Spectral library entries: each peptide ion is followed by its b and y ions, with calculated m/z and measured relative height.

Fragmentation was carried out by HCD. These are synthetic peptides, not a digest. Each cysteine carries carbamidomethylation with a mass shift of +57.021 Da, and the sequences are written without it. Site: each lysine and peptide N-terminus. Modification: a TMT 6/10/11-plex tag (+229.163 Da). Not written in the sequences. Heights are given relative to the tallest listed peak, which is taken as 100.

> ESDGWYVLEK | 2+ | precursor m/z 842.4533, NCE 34
1. 359.213, 29 (b1)
2. 376.276, 61 (y1)
3. 446.245, 12 (b2)
4. 505.318, 34 (y2)
5. 561.272, 100 (b3)
6. 618.293, 14 (b4)
7. 618.402, 44 (y3)
8. 717.471, 24 (y4)
9. 804.373, 25 (b5)
10. 880.534, 26 (y5)
11. 967.436, 43 (b6)
12. 1066.504, 34 (b7)
13. 1123.635, 52 (y7)
14. 1179.588, 20 (b8)
15. 1308.631, 19 (b9)
16. 1325.694, 22 (y9)

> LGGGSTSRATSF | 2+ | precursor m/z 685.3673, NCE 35
1. 166.086, 23 (y1)
2. 253.118, 49 (y2)
3. 343.254, 98 (b1)
4. 354.166, 7 (y3)
5. 400.276, 26 (b2)
6. 425.203, 1 (y4)
7. 457.297, 15 (b3)
8. 473.269, 77 (b8^2)
9. 508.788, 14 (b9^2)
10. 514.319, 16 (b4)
11. 559.312, 22 (b10^2)
12. 581.304, 10 (y5)
13. 601.351, 33 (b5)
14. 602.828, 39 (b11^2)
15. 668.336, 11 (y6)
16. 702.398, 43 (b6)
17. 769.384, 7 (y7)
18. 789.430, 21 (b7)
19. 856.416, 5 (y8)
20. 913.437, 7 (y9)
21. 970.459, 17 (y10)
22. 1027.480, 100 (y11)

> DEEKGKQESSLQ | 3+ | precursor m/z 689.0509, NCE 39
1. 147.076, 100 (y1)
2. 260.160, 19 (y2)
3. 345.197, 76 (b1)
4. 474.240, 35 (b2)
5. 480.774, 15 (b4^2)
6. 509.284, 6 (b5^2)
7. 687.913, 15 (b6^2)
8. 731.935, 20 (y9^2)
9. 751.943, 8 (b7^2)
10. 796.456, 8 (y10^2)
11. 859.980, 14 (b9^2)
12. 860.978, 25 (y11^2)
13. 903.496, 19 (b10^2)
14. 960.540, 9 (b4)
15. 1105.605, 10 (y8)

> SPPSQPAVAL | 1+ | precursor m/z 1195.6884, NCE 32
1. 317.202, 26 (b1)
2. 414.255, 3 (b2)
3. 470.297, 12 (y5)
4. 598.340, 18 (b4)
5. 726.398, 64 (b5)
6. 782.441, 4 (y8)
7. 823.451, 3 (b6)
8. 879.493, 100 (y9)
9. 894.488, 20 (b7)
10. 993.557, 22 (b8)
11. 1064.594, 12 (b9)

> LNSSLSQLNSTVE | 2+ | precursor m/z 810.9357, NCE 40
1. 148.060, 16 (y1)
2. 247.129, 19 (y2)
3. 343.254, 24 (b1)
4. 457.297, 19 (b2)
5. 544.329, 26 (b3)
6. 631.361, 100 (b4)
7. 744.445, 84 (b5)
8. 831.477, 48 (b6)
9. 959.536, 71 (b7)
10. 1072.620, 12 (b8)
11. 1186.663, 5 (b9)

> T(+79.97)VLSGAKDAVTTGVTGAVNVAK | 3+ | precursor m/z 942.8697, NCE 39
1. 376.276, 100 (y1)
2. 411.184, 28 (b1)
3. 447.313, 87 (y2)
4. 510.253, 4 (b2)
5. 546.381, 31 (y3)
6. 598.346, 3 (b7^2)
7. 623.337, 9 (b3)
8. 655.860, 19 (b8^2)
9. 660.424, 61 (y4)
10. 691.378, 17 (b9^2)
11. 740.912, 12 (b10^2)
12. 759.493, 30 (y5)
13. 791.436, 3 (b11^2)
14. 887.551, 34 (y7)
15. 920.005, 6 (b14^2)
16. 988.599, 36 (y8)
17. 995.091, 4 (y16^2)
18. 1034.558, 4 (b17^2)
19. 1059.120, 6 (y18^2)
20. 1087.667, 7 (y9)
21. 1102.636, 10 (y19^2)
22. 1144.689, 19 (y10)
23. 1159.178, 9 (y20^2)
24. 1208.712, 11 (y21^2)
25. 1245.736, 12 (y11)
26. 1346.784, 13 (y12)
27. 1445.853, 3 (y13)
28. 1516.890, 7 (y14)
29. 1631.917, 3 (y15)

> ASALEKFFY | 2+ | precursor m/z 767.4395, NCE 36
1. 301.207, 50 (b1)
2. 329.150, 3 (y2)
3. 388.239, 37 (b2)
4. 459.276, 58 (b3)
5. 529.834, 84 (b6^2)
6. 572.361, 57 (b4)
7. 603.368, 100 (b7^2)
8. 676.903, 80 (b8^2)
9. 701.403, 86 (b5)
10. 833.476, 55 (y4)
11. 962.518, 33 (y5)
12. 1058.661, 4 (b6)
13. 1075.603, 27 (y6)
14. 1146.640, 24 (y7)
15. 1233.672, 49 (y8)

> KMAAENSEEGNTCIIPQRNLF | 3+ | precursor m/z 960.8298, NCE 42
1. 166.086, 4 (y1)
2. 294.218, 18 (b1^2)
3. 359.738, 25 (b2^2)
4. 395.257, 36 (b3^2)
5. 430.775, 27 (b4^2)
6. 495.296, 57 (b5^2)
7. 500.801, 7 (y8^2)
8. 549.314, 14 (y4)
9. 552.318, 55 (b6^2)
10. 587.428, 37 (b1)
11. 595.834, 28 (b7^2)
12. 660.355, 35 (b8^2)
13. 677.373, 9 (y5)
14. 718.469, 18 (b2)
15. 724.876, 18 (b9^2)
16. 753.387, 14 (b10^2)
17. 774.426, 100 (y6)
18. 789.506, 19 (b3)
19. 810.409, 19 (b11^2)
20. 860.543, 12 (b4)
21. 860.932, 5 (b12^2)
22. 887.510, 22 (y7)
23. 989.585, 12 (b5)
24. 1000.594, 12 (y8)
25. 1103.628, 11 (b6)
26. 1160.625, 10 (y9)
27. 1261.672, 6 (y10)
28. 1319.703, 5 (b8)
29. 1432.737, 5 (y12)

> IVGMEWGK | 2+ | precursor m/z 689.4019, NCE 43
1. 343.254, 100 (b1)
2. 376.276, 25 (y1)
3. 433.297, 42 (y2)
4. 442.323, 27 (b2)
5. 499.344, 30 (b3)
6. 619.377, 25 (y3)
7. 630.385, 15 (b4)
8. 748.419, 9 (y4)
9. 759.427, 19 (b5)
10. 879.460, 4 (y5)
11. 936.481, 11 (y6)
12. 945.507, 3 (b6)
13. 1002.528, 2 (b7)
14. 1035.549, 10 (y7)